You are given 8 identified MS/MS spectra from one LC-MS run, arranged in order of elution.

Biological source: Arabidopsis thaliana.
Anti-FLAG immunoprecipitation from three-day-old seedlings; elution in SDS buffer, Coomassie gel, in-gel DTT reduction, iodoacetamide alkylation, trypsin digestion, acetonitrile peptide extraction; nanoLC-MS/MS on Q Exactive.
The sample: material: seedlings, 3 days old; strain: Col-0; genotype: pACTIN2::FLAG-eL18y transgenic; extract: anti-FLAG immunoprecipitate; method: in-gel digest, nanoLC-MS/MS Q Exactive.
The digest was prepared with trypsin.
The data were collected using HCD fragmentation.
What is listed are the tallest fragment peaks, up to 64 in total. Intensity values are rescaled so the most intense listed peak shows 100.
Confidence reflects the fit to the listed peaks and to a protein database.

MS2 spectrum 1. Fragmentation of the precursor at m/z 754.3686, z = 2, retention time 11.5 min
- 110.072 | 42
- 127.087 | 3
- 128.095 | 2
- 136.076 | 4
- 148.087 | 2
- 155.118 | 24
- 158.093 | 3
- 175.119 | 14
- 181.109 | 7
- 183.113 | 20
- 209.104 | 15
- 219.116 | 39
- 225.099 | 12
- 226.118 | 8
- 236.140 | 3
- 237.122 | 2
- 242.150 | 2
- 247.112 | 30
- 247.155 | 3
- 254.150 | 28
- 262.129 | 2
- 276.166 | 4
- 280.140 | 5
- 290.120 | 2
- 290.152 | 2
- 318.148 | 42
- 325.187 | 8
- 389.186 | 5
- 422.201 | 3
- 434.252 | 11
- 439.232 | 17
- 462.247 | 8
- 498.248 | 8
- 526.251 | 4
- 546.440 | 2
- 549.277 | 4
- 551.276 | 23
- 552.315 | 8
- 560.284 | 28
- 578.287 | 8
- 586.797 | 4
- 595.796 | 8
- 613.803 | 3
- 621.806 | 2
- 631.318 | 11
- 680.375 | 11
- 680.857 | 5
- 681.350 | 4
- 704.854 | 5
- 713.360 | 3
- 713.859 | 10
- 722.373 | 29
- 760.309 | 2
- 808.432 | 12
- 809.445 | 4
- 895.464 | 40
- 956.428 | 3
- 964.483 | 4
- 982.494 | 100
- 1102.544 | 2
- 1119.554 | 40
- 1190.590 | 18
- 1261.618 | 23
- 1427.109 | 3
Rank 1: M[Oxidation]VAAHSSQQIYTR 99%
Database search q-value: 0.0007
Observed mass: 1506.723 Da
Residues whose order the peaks leave open: none
Explained peaks: 175.119 -> y1 | 276.166 -> y2 | 439.232 -> y3 | 552.315 -> y4 | 680.375 -> y5 | 808.432 -> y6 | 895.464 -> y7 | 982.494 -> y8 | 1119.554 -> y9 | 560.284 -> y9++ | 1190.590 -> y10 | 595.796 -> y10++ | 1261.618 -> y11 | 631.318 -> y11++ | 680.857 -> y12++ | 247.112 -> b2 | 318.148 -> b3 | 389.186 -> b4 | 526.251 -> b5 | 956.428 -> b9 | 158.093 -> y1-NH3 | 422.201 -> y3-NH3 | 964.483 -> y8-H2O | 1102.544 -> y9-NH3 | 551.276 -> y9-H2O++ | 586.797 -> y10-H2O++ | 183.113 -> b2-CH4SO | 254.150 -> b3-CH4SO | 325.187 -> b4-CH4SO | 462.247 -> b5-CH4SO | 549.277 -> b6-CH4SO | 219.116 -> a2 | 290.152 -> a3 | 498.248 -> a5 | 722.373 -> precursor-CH4SO++ | 181.109 -> int(AH-CO) | 209.104 -> int(AH) | 225.099 -> int(HS) | 242.150 -> int(QI) | 280.140 -> int(AAH) | 110.072 -> immonium H | 136.076 -> immonium Y

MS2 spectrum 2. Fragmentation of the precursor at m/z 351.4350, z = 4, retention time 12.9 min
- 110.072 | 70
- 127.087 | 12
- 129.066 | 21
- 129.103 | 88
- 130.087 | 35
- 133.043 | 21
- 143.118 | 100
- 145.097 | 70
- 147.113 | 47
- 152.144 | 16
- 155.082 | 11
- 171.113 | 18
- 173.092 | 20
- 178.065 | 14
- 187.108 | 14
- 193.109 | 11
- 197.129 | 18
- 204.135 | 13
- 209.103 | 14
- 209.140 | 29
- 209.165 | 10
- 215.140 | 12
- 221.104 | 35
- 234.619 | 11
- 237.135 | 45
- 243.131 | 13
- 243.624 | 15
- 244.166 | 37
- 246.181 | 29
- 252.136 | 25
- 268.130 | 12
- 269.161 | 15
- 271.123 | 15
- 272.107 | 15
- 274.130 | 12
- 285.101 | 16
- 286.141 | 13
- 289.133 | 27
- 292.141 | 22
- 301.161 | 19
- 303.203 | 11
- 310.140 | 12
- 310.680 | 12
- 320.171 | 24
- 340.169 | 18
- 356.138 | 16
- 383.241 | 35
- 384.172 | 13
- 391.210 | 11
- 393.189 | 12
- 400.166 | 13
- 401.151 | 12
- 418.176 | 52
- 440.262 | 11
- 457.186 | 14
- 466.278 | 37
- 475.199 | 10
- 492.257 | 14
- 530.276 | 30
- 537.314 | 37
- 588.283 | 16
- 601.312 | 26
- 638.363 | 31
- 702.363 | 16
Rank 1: C[Carbamidomethyl]KELGITAM[Oxidation]HVK 99%
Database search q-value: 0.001
Observed mass: 1401.711 Da
Residues whose order the peaks leave open: C1-K2, L4-G5
Explained peaks: 147.113 -> y1 | 246.181 -> y2 | 383.241 -> y3 | 530.276 -> y4 | 601.312 -> y5 | 301.161 -> y5++ | 702.363 -> y6 | 289.133 -> b2 | 418.176 -> b3 | 588.283 -> b5 | 129.103 -> y1-H2O | 130.087 -> y1-NH3 | 466.278 -> y4-CH4SO | 537.314 -> y5-CH4SO | 269.161 -> y5-CH4SO++ | 638.363 -> y6-CH4SO | 271.123 -> b2-H2O | 272.107 -> b2-NH3 | 400.166 -> b3-H2O | 401.151 -> b3-NH3 | 133.043 -> a1 | 356.138 -> int(AM[Oxidation]H) | 384.172 -> int(M[Oxidation]HV) | 457.186 -> int(TAM[Oxidation]H) | 110.072 -> immonium H

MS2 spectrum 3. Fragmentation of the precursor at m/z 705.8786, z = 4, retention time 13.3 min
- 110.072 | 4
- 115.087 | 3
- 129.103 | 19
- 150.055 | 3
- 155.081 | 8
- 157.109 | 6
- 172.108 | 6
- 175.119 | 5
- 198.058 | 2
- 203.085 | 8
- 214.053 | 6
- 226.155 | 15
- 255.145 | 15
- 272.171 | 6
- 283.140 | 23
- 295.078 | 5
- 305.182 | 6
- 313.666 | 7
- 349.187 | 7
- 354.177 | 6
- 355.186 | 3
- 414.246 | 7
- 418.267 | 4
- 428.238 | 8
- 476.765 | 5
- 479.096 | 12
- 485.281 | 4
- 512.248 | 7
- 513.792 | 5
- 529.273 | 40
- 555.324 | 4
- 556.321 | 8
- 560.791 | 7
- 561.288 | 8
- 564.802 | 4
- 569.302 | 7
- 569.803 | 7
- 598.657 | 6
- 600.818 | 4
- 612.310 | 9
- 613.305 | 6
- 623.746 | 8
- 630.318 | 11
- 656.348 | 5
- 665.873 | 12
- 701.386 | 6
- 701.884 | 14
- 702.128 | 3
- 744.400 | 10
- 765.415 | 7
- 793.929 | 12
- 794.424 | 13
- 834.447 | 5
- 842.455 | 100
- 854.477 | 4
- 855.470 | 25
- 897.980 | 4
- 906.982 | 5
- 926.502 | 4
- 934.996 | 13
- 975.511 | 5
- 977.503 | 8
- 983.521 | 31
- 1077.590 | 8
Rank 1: RKEDTPKPGQPGQAPRPAGPGAAAAAAPR 99%
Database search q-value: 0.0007
Source protein: Small ribosomal subunit protein eS26z (RPS26B, Q8LPJ7)
Observed mass: 2819.485 Da
Residues whose order the peaks leave open: R1-E3, P6-K7, G9-Q10, P17-A23
Explained peaks: 175.119 -> y1 | 272.171 -> y2 | 172.108 -> y3++ | 485.281 -> y5 | 556.321 -> y6 | 1077.590 -> y13 | 665.873 -> y15++ | 701.386 -> y16++ | 765.415 -> y17++ | 793.929 -> y18++ | 842.455 -> y19++ | 934.996 -> y21++ | 983.521 -> y22++ | 414.246 -> b3 | 529.273 -> b4 | 630.318 -> b5 | 855.470 -> b7 | 428.238 -> b7++ | 476.765 -> b8++ | 569.302 -> b10++ | 794.424 -> b15++ | 157.109 -> y1-H2O | 255.145 -> y2-NH3 | 897.980 -> y20-NH3++ | 512.248 -> b4-NH3 | 612.310 -> b5-H2O | 355.186 -> b6-H2O++ | 560.791 -> b10-NH3++ | 155.081 -> int(PG) | 226.155 -> int(PK) | 283.140 -> int(PGQ) | 354.177 -> int(PGQA) | 561.288 -> b10-NH3++ M+1 | 569.803 -> b10++ M+1

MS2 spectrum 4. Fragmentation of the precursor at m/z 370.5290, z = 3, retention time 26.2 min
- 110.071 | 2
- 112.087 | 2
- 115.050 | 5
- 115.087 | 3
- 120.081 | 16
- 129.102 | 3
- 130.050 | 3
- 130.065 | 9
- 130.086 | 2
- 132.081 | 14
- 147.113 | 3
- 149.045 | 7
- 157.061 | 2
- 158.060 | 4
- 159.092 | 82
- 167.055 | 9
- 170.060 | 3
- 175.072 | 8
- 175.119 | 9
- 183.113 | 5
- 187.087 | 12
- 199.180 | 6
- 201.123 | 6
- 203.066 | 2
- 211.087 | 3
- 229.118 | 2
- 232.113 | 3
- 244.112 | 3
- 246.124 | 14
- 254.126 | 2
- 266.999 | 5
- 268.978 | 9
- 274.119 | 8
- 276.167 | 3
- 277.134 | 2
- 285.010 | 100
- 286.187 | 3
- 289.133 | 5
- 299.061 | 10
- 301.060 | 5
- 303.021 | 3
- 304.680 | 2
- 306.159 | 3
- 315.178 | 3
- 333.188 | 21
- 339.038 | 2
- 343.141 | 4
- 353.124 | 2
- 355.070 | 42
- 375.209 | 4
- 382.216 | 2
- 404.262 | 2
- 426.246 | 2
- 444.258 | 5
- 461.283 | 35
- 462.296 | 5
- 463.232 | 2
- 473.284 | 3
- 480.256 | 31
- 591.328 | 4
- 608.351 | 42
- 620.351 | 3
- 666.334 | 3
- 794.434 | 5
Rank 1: IDSWFGTRK 99%
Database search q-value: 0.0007
Observed mass: 1108.565 Da
Residues whose order the peaks leave open: I1-D2, T7-R8
Explained peaks: 147.113 -> y1 | 404.262 -> y3 | 461.283 -> y4 | 608.351 -> y5 | 304.680 -> y5++ | 794.434 -> y6 | 229.118 -> b2 | 129.102 -> y1-H2O | 130.086 -> y1-NH3 | 286.187 -> y2-NH3 | 444.258 -> y4-NH3 | 591.328 -> y5-NH3 | 201.123 -> a2 | 315.178 -> int(GTR) | 112.087 -> immonium R-NH3 | 120.081 -> immonium F | 159.092 -> immonium W

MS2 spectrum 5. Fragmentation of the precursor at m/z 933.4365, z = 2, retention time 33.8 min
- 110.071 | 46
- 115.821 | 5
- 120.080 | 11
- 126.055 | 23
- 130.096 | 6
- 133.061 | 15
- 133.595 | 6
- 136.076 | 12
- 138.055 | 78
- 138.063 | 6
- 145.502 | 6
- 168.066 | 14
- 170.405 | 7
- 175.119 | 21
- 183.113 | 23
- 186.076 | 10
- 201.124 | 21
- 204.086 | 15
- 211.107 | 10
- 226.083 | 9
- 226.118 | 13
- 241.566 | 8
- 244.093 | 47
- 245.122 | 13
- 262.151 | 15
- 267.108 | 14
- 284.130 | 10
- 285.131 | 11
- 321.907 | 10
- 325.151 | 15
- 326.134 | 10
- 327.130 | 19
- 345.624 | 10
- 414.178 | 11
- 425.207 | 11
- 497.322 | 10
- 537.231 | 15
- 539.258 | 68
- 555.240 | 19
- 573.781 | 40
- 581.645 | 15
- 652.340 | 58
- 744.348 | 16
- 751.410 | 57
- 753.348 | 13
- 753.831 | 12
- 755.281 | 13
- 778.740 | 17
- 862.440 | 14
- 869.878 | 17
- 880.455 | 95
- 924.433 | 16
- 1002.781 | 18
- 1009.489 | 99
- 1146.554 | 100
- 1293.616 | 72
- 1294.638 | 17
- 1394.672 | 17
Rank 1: EVDQTFHEEVINYSR 99%
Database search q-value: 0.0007
Observed mass: 1864.858 Da
Residues whose order the peaks leave open: E1-Q4, N12-Y13
Explained peaks: 175.119 -> y1 | 262.151 -> y2 | 539.258 -> y4 | 652.340 -> y5 | 751.410 -> y6 | 880.455 -> y7 | 1009.489 -> y8 | 1146.554 -> y9 | 573.781 -> y9++ | 1293.616 -> y10 | 1394.672 -> y11 | 245.122 -> y2-NH3 | 862.440 -> y7-H2O | 753.348 -> y12-NH3++ | 211.107 -> b2-H2O | 326.134 -> b3-H2O | 555.240 -> b5-H2O | 201.124 -> a2 | 924.433 -> precursor-H2O++ | 244.093 -> int(DQ) | 267.108 -> int(HE) | 414.178 -> int(FHE) | 110.071 -> immonium H | 120.080 -> immonium F | 136.076 -> immonium Y

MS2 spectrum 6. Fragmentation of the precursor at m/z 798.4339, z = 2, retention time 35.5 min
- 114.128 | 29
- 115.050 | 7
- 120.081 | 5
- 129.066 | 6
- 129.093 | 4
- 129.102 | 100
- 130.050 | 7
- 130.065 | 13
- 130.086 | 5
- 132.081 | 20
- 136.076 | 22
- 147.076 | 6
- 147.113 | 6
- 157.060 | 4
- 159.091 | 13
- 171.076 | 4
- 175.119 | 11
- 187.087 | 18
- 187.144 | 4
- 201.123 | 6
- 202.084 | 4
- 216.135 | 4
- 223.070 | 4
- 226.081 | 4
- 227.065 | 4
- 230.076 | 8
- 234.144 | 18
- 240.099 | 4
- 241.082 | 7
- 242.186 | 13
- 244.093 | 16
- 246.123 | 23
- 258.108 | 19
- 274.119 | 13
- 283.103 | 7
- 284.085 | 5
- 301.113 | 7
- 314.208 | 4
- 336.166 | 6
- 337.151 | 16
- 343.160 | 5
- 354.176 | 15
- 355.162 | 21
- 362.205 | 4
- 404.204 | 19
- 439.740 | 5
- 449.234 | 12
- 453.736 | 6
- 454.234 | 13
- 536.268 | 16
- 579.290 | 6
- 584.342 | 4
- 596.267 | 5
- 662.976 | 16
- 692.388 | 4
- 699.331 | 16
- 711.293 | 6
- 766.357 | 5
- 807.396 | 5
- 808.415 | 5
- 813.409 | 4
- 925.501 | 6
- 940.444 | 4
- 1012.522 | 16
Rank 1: LKNDISLLYSSGASK 99%
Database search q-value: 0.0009
Observed mass: 1594.853 Da
Residues whose order the peaks leave open: L1-K2, N3-I5, G12-A13
Explained peaks: 147.113 -> y1 | 234.144 -> y2 | 362.205 -> y4 | 449.234 -> y5 | 536.268 -> y6 | 699.331 -> y7 | 925.501 -> y9 | 1012.522 -> y10 | 242.186 -> b2 | 584.342 -> b5 | 129.102 -> y1-H2O | 130.086 -> y1-NH3 | 216.135 -> y2-H2O | 454.234 -> b4-NH3 | 314.208 -> int(ISL) | 343.160 -> int(NDI) | 136.076 -> immonium Y

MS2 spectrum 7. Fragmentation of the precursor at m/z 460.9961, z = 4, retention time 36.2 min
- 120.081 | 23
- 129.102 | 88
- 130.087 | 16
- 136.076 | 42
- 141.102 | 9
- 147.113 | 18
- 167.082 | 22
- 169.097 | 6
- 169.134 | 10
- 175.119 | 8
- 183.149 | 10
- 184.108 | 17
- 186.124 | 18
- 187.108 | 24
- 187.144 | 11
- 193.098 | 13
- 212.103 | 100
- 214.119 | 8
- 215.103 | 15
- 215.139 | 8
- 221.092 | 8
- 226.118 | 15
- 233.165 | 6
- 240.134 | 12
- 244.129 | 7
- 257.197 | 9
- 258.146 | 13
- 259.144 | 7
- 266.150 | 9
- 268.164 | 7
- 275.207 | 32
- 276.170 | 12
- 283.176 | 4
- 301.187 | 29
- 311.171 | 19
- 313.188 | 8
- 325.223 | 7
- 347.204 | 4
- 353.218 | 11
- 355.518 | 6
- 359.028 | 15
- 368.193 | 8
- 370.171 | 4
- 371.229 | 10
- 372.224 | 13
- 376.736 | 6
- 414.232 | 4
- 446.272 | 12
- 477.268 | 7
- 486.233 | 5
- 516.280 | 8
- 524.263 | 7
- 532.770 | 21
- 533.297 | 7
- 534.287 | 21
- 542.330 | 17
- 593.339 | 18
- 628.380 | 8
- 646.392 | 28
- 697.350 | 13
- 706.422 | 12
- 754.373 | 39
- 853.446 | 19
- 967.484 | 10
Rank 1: FKGVTLMPNVGYGSDKK 99%
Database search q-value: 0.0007
Observed mass: 1839.955 Da
Residues whose order the peaks leave open: F1-K2, G3-L6, S14-D15
Explained peaks: 147.113 -> y1 | 275.207 -> y2 | 477.268 -> y4 | 534.287 -> y5 | 697.350 -> y6 | 754.373 -> y7 | 853.446 -> y8 | 967.484 -> y9 | 532.770 -> y10++ | 355.518 -> y10+++ | 276.170 -> b2 | 646.392 -> b6 | 129.102 -> y1-H2O | 130.087 -> y1-NH3 | 257.197 -> y2-H2O | 372.224 -> y3-H2O | 187.108 -> y3-NH3++ | 524.263 -> y10-NH3++ | 259.144 -> b2-NH3 | 516.280 -> b5-NH3 | 628.380 -> b6-H2O | 240.134 -> int(GVT-H2O) | 258.146 -> int(GVT) | 311.171 -> int(PNV) | 368.193 -> int(PNVG) | 371.229 -> int(GVTL) | 120.081 -> immonium F | 136.076 -> immonium Y
Another precursor seems to contribute: DVIFVATR (2+), giving 175.119 -> y1 | 215.103 -> b2 | 347.204 -> y3 | 446.272 -> y4 | 593.339 -> y5 | 706.422 -> y6

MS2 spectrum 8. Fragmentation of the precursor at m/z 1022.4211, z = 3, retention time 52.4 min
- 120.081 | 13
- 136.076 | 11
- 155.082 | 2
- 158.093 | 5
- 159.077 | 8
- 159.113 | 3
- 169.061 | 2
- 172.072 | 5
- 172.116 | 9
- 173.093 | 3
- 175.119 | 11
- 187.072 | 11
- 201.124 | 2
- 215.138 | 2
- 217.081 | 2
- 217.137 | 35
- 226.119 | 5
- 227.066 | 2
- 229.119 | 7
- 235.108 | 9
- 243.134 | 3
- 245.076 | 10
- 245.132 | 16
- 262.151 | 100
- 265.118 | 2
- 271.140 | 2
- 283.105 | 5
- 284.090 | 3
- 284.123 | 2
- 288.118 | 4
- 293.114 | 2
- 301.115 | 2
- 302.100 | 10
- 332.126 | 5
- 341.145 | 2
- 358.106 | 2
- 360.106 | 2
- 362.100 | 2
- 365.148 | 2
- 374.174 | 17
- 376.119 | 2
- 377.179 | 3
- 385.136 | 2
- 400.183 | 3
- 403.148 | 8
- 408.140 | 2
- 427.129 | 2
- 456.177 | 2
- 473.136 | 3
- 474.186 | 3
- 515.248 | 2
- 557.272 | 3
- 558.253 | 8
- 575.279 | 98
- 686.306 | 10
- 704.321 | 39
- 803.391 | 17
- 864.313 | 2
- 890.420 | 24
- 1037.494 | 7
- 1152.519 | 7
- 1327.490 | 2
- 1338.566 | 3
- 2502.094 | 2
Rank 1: MLEMDDEYEGNVEATGEDFSVEPTDSR 99%
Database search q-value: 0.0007
Observed mass: 3064.241 Da
Residues whose order the peaks leave open: M1-L2, M4-E7, Y8-N11, V12-E17, P23-T24
Explained peaks: 175.119 -> y1 | 262.151 -> y2 | 377.179 -> y3 | 575.279 -> y5 | 704.321 -> y6 | 803.391 -> y7 | 890.420 -> y8 | 1037.494 -> y9 | 1152.519 -> y10 | 245.132 -> b2 | 374.174 -> b3 | 864.313 -> b7 | 1327.490 -> b11 | 158.093 -> y1-NH3 | 557.272 -> y5-H2O | 558.253 -> y5-NH3 | 686.306 -> y6-H2O | 217.137 -> a2 | 155.082 -> int(AT-H2O) | 159.077 -> int(TG) | 169.061 -> int(EG-H2O) | 172.072 -> int(GN) | 173.093 -> int(AT) | 187.072 -> int(EG) | 201.124 -> int(VE-CO) | 215.138 -> int(LE-CO) | 217.081 -> int(TD) | 227.066 -> int(DE-H2O) | 229.119 -> int(VE) | 235.108 -> int(FS) | 243.134 -> int(LE) | 245.076 -> int(DE) | 265.118 -> int(EY-CO) | 271.140 -> int(GNV) | 283.105 -> int(EGN-H2O) | 284.090 -> int(GED-H2O) | 288.118 -> int(TGE) | 293.114 -> int(EY) | 301.115 -> int(EGN) | 302.100 -> int(GED) | 358.106 -> int(EMD-H2O) | 360.106 -> int(DDE) | 362.100 -> int(MDD) | 376.119 -> int(EMD) | 400.183 -> int(EGNV) | 403.148 -> int(TGED) | 408.140 -> int(DEY) | 120.081 -> immonium F | 136.076 -> immonium Y